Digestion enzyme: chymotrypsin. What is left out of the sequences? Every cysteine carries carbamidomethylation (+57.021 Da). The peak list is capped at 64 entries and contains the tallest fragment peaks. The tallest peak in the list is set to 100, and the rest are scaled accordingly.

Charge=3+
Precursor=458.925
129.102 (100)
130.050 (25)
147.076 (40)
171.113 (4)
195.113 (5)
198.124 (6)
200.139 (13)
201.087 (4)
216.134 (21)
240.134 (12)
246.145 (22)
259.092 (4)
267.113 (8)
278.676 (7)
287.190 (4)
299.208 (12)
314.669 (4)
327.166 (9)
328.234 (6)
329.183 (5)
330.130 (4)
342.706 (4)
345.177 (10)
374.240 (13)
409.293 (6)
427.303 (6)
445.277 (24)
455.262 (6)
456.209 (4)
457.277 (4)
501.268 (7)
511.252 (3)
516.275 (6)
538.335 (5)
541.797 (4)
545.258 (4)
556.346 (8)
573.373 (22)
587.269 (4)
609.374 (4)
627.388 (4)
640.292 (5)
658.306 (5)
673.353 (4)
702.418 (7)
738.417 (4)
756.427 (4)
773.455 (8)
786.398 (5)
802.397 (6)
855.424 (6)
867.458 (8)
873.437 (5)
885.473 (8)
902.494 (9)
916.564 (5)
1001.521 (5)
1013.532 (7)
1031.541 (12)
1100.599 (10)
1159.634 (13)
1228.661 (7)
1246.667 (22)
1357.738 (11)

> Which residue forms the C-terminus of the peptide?
Q, that is, glutamine.

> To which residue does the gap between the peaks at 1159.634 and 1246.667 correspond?
gap=87.033; residue=serine (S); residue mass=87.032

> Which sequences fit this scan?
KSKEEAEKAKVQ (99%)

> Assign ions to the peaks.
y1	147.076
y2	246.145
y3	374.240
y4	445.277
y5	573.373
y5^2	287.190
y6	702.418
y7	773.455
y8	902.494
y9	1031.541
y9^2	516.275
y10	1159.634
y11	1246.667
b2	216.134
b6	673.353
b7	802.397
b9	1001.521
b9^2	501.268
y1-NH3	130.050
y5-NH3	556.346
y5-NH3^2	278.676
y6-H2O^2	342.706
y7-NH3	756.427
y8-NH3	885.473
y9-H2O	1013.532
y11-H2O	1228.661
b2-H2O	198.124
b4-H2O	455.262
internal KA	200.139
internal EA	201.087
internal EE	259.092
internal AKV	299.208
internal SKE-H2O	327.166
internal KAK	328.234
internal AEK	329.183
internal EEA	330.130
internal SKE	345.177
internal KAKV	427.303
internal EKAK	457.277